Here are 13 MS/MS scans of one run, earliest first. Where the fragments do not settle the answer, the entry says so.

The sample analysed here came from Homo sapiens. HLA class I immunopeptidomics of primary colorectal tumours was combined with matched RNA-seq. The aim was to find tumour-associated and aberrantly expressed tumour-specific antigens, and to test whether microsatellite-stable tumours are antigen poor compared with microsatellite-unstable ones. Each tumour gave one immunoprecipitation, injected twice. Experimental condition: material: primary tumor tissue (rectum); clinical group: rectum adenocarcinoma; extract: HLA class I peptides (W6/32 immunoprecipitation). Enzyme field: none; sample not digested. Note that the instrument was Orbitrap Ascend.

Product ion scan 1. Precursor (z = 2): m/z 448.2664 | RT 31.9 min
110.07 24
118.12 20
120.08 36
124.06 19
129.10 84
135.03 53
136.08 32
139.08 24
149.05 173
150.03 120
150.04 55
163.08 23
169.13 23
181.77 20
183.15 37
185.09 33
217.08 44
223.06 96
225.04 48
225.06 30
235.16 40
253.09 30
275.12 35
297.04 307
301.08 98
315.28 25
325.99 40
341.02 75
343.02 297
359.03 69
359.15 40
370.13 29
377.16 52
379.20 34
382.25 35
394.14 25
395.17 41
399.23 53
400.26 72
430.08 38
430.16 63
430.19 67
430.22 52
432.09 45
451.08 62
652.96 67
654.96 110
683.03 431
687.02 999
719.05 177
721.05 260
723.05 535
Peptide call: unidentified

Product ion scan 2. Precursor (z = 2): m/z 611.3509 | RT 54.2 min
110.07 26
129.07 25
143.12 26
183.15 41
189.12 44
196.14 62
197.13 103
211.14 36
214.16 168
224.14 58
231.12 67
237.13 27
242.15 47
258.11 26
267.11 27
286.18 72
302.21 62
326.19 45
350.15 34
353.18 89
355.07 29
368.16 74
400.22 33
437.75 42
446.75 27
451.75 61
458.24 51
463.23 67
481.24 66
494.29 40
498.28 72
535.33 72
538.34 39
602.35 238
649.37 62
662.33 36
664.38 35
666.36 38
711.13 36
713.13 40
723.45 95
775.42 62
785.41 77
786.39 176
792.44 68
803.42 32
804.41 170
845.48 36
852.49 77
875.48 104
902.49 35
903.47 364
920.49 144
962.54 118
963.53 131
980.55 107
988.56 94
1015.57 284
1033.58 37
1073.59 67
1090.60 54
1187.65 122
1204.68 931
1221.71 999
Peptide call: QLQEGKHVIGL [99%]
Ions assigned: immonium H 110.07; y2 189.12; a2 214.16; b2-18 224.14; internal HV 237.13; b2 242.15; internal QE 258.11; y3 302.21; b3-17 353.18; b8-18^2 451.75; b4-18 481.24; y5 538.34; p-18^2 602.35; b6-18 666.36; y7 723.45; b7-18 803.42; b7-17 804.41; y8 852.49; b8-18 902.49; b8-17 903.47; b8 920.49; y9-18 962.54; y9-17 963.53; y9 980.55; b9-18 1015.57; b9 1033.58; b10 1090.60

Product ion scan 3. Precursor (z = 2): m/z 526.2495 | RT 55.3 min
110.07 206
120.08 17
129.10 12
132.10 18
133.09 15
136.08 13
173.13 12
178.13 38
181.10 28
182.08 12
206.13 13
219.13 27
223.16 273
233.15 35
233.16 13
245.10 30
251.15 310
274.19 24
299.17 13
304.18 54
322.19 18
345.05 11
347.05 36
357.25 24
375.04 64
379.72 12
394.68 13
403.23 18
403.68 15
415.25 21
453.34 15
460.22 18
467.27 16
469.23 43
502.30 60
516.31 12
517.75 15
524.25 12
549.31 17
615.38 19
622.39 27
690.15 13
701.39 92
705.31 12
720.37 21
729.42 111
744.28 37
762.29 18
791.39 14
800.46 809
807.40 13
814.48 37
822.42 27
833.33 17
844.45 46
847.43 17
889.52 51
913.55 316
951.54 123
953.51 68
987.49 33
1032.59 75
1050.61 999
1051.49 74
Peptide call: M[Oxidation]PSERCLSI [30%]
Ions assigned: y1 132.10; b2-64 181.10; y2 219.13; b2 245.10; y6 720.37; y7 807.40; p 1051.49
Likely interfering peptide: HLANIVERV, 2+, precursor 525.81. Ions: b2 251.15; y2 274.19; b3 322.19; y3 403.23; y4 502.30; b5 549.31; y5 615.38; y6 729.42; y7 800.46; y8 913.55

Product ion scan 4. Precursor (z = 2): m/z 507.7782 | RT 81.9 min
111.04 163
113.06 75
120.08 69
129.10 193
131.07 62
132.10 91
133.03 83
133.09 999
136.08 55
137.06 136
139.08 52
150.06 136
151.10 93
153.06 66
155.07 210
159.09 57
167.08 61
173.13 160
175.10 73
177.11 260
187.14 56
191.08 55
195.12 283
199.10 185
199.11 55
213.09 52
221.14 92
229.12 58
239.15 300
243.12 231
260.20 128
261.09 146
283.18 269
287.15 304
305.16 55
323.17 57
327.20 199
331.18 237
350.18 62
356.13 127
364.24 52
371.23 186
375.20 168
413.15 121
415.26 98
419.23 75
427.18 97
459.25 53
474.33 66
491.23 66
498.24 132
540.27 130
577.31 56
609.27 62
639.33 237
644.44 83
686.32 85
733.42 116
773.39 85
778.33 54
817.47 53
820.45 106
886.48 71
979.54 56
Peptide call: no reliable match

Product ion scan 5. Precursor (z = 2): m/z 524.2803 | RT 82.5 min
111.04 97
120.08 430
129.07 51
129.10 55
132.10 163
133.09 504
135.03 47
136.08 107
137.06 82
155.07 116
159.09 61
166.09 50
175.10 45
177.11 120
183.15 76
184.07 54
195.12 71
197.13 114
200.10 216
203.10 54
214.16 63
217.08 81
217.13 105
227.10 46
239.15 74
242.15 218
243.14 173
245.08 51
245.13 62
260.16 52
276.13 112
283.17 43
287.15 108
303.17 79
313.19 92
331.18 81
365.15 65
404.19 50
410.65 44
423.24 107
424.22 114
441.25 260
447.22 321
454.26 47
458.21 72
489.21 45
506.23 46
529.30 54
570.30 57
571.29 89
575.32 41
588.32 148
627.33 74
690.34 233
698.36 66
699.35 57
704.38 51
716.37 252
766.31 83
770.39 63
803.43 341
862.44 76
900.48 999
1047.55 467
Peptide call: FPIDKPPSF [98%]
Ions assigned: immonium F 120.08; y1 166.09; a2 217.13; b2 245.13; y4 447.22; internal PIDK 454.26; y5 575.32; y6 690.34; y7 803.43; y8 900.48; p 1047.55
Likely interfering peptide: QLAQFQAQL, 2+, precursor 523.79. Ions: y1 132.10; b2 242.15; y2 260.16; b3 313.19; b4 441.25; b5 588.32; b6 716.37

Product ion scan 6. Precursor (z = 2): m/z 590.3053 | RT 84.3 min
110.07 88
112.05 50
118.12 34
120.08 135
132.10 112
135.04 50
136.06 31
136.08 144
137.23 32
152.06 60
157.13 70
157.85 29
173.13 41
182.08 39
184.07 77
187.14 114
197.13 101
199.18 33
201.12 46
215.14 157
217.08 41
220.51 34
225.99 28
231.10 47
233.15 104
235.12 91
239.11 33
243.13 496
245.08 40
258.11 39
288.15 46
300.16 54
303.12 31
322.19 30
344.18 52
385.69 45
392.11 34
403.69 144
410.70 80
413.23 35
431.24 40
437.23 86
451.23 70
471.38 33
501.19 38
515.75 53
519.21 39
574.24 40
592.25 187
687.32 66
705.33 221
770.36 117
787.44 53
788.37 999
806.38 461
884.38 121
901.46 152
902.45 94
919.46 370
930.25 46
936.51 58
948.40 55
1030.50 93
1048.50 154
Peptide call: HPADNGLTLEL [95%]
Ions assigned: immonium H 110.07; y1 132.10; internal LT-28 187.14; internal LT-18 197.13; internal LT 215.14; b2 235.12; y2-18 243.13; b3-18 288.15; internal TLE 344.18; b8^2 403.69; b9-18^2 451.23; b10-18^2 515.75; b6 592.25; b7-18 687.32; b7 705.33; b8-18 788.37; b8 806.38; b9-18 901.46; b9 919.46; b10-18 1030.50; b10 1048.50

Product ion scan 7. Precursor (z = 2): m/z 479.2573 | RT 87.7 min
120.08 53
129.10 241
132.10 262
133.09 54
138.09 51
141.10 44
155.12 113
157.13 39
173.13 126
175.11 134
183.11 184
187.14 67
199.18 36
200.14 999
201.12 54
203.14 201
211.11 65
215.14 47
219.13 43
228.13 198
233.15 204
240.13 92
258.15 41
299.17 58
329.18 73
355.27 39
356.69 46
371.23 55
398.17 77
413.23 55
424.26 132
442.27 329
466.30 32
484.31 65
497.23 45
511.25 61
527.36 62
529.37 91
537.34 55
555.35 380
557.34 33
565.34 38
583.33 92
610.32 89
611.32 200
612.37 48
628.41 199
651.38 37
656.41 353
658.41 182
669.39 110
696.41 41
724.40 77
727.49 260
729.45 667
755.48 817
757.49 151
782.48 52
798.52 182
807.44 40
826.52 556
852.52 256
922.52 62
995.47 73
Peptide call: no reliable match

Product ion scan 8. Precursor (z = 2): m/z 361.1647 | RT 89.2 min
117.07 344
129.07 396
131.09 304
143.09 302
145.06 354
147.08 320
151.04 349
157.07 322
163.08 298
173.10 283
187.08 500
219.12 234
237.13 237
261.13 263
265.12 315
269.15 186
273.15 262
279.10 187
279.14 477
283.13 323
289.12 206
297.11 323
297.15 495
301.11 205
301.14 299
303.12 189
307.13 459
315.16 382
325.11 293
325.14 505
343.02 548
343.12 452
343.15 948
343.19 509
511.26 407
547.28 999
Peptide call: none found

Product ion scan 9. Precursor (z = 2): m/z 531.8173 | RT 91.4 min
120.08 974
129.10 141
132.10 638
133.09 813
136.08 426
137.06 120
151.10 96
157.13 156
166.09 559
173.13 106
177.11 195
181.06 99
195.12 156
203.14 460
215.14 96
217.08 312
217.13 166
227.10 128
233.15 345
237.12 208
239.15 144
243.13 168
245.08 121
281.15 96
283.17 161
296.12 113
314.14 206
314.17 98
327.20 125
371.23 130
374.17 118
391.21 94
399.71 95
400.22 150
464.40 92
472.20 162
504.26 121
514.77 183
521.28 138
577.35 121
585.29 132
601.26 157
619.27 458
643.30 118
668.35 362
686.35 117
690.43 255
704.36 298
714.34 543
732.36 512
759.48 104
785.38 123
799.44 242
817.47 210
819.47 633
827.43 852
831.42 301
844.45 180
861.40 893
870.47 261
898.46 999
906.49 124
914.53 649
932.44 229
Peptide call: unassigned

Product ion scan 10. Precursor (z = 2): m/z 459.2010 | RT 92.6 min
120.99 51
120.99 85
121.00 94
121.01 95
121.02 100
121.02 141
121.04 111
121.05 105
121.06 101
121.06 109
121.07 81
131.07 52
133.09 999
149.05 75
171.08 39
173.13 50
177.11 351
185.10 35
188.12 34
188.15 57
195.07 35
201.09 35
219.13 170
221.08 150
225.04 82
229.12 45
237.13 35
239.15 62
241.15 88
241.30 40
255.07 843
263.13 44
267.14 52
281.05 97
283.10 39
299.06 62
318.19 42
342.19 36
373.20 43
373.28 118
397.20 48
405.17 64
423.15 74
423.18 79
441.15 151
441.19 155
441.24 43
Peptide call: no reliable match

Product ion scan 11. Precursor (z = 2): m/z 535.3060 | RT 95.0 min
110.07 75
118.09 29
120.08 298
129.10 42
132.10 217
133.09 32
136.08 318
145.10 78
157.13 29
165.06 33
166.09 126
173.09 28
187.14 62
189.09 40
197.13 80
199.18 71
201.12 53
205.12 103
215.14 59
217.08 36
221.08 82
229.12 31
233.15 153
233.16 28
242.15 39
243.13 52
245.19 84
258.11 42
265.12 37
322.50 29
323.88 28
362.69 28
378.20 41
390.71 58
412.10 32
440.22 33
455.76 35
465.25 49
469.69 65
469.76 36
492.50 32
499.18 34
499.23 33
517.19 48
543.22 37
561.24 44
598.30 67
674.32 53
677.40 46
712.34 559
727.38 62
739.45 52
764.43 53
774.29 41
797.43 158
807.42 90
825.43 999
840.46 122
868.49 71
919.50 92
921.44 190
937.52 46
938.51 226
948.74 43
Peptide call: TPYHVNLLL [90%]
Ions assigned: immonium H 110.07; y1 132.10; immonium Y 136.08; y2 245.19; b8^2 469.76; b4 499.23; b5 598.30; b6 712.34; a7 797.43; b7-18 807.42; b7 825.43; b8 938.51

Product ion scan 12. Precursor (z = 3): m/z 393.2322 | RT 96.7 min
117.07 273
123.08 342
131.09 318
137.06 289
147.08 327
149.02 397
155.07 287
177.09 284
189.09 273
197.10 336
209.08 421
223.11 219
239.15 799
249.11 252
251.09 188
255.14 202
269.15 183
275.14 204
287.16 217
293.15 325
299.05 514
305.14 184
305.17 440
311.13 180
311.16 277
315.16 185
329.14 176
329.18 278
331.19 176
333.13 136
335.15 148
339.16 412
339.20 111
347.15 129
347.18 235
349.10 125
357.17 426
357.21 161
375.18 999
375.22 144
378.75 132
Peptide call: no peptide assigned

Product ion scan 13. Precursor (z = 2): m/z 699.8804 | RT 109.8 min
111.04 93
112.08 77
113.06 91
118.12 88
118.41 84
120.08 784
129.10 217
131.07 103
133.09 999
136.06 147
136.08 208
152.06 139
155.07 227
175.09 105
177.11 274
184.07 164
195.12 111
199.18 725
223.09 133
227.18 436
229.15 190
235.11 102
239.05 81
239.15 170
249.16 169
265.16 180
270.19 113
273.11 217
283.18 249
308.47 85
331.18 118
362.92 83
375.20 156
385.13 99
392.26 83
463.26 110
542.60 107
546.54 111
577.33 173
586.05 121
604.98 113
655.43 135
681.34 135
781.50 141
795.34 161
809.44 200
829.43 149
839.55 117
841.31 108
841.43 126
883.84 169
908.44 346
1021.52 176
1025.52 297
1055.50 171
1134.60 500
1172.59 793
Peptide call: ILFSEDSTKLFV [90%]
Ions assigned: immonium F 120.08; a2 199.18; b2 227.18; y2 265.16; y7 809.44; b9 1021.52; y9 1025.52; b10 1134.60; y10 1172.59